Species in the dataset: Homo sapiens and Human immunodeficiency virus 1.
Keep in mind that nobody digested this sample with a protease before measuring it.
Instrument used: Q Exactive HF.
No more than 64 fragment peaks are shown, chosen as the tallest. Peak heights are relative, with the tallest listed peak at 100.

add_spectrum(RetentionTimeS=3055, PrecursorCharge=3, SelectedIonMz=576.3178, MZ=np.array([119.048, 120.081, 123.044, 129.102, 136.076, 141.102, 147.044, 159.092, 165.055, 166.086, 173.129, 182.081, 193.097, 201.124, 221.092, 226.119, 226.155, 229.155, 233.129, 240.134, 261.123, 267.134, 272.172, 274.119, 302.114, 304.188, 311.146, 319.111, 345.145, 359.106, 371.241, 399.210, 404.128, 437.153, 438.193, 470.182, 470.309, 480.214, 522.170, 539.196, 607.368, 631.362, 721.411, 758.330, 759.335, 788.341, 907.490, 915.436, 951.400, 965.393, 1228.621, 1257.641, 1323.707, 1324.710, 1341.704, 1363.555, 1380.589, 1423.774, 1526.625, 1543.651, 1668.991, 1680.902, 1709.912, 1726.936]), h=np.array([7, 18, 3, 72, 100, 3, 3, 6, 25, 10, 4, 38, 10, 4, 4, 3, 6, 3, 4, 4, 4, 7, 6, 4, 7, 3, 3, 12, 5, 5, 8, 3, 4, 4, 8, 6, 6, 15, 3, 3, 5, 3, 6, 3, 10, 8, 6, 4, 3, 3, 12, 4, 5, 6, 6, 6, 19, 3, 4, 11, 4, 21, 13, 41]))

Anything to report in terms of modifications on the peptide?
No modifications to list.

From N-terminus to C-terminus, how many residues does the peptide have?
A total of 15 residues.

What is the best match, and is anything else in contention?
KGSLIGTYWNHVVPR
ID confidence: 0.99
Alternatives: none

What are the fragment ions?
m/z 136.08: immonium Y
m/z 159.09: immonium W
m/z 272.17: y2
m/z 304.19: y5^2+
m/z 371.24: y3
m/z 470.31: y4
m/z 607.37: y5
m/z 721.41: y6
m/z 907.49: y7
m/z 1228.62: y10
m/z 1257.64: b11
m/z 1323.71: y11-H2O
m/z 1324.71: y11-H2O isotope
m/z 1341.70: y11
m/z 1726.94: parent

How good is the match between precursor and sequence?
Theoretical m/z = 576.3178, thus error = +0.1 ppm.

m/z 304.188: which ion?
m/z 304.188: y5^2+, the last 5 residues (HVVPR), charge 2+.

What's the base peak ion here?
m/z 136.076 represents immonium Y, namely the immonium ion of tyrosine.

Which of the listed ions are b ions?
b11.